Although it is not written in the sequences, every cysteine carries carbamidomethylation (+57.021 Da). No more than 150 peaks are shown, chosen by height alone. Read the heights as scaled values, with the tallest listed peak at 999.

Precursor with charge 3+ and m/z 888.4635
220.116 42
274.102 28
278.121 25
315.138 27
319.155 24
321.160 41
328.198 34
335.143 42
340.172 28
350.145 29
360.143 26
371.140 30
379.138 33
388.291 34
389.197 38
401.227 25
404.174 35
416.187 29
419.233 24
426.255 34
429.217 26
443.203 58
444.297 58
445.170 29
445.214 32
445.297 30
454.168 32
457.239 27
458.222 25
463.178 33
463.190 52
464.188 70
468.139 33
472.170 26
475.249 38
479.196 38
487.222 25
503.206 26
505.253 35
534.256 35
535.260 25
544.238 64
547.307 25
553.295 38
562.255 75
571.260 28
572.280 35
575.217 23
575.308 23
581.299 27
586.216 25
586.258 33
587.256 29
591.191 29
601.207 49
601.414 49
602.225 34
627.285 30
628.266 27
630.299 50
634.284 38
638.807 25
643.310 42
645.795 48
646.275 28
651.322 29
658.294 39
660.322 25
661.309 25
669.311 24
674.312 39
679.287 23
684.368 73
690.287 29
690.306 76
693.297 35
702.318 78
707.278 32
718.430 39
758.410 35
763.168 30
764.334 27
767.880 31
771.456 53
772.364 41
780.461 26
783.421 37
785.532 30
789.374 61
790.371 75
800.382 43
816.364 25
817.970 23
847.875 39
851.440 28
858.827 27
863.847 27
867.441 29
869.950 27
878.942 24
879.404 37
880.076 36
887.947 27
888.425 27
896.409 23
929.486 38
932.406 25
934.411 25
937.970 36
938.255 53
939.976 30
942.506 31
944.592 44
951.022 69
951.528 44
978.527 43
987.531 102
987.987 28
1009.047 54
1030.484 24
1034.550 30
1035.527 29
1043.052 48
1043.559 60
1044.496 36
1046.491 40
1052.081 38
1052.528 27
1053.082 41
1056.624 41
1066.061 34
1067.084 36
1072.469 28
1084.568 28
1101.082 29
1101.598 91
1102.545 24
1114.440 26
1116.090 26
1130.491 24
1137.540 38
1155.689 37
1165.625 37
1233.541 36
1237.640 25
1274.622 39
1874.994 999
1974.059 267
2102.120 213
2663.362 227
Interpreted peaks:
| m/z | ion |
|---|---|
| 274.102 | GES internal |
| 388.291 | y3 |
| 445.170 | b4-H2O |
| 463.178 | b4 |
| 534.256 | a5 |
| 535.260 | a5 iso1 |
| 544.238 | b5-H2O |
| 562.255 | b5 |
| 601.414 | y5 |
| 690.306 | b6 |
| 772.364 | b7-NH3 |
| 785.532 | y7 |
| 789.374 | b7 |
| 929.486 | y18-NH3++ |
| 978.527 | y19-H2O++ |
| 987.531 | y19++ |
| 1043.052 | y20-NH3++ |
| 1043.559 | y20-NH3++ iso1 |
| 1101.082 | y21++ |
| 1155.689 | y11-H2O |
| 1165.625 | y22++ |
| 1874.994 | y18 |
| 1974.059 | y19 |
| 2102.120 | y20 |
| 2663.362 | parent |
Top candidate: DAFEVQVPSMGESITEGTIANVLKK 0.90
Calculated mass: 2662.3524 Da | Explained intensity: 38% | Bond coverage: 8 of 24 | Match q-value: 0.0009 | From protein: dihydrolipoyllysine-residue succinyltransferase (CHLRE_07g343700v5, A8ITS8) | Location: 82-106 | Organism: Chlamydomonas reinhardtii | Peptide ends: one end was not made by the enzyme | Order taken from the database: D1-F3, P8-T18, I19-A20, N21-V22, L23-K25

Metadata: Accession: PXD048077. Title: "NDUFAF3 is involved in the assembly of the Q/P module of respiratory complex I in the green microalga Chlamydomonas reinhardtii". The sample analysed here came from Chlamydomonas reinhardtii. Recorded for this sample: material: purified mitochondria; extract: immunoprecipitation eluate. Protease for the digest: trypsin. The experiment used Q Exactive as its mass spectrometer.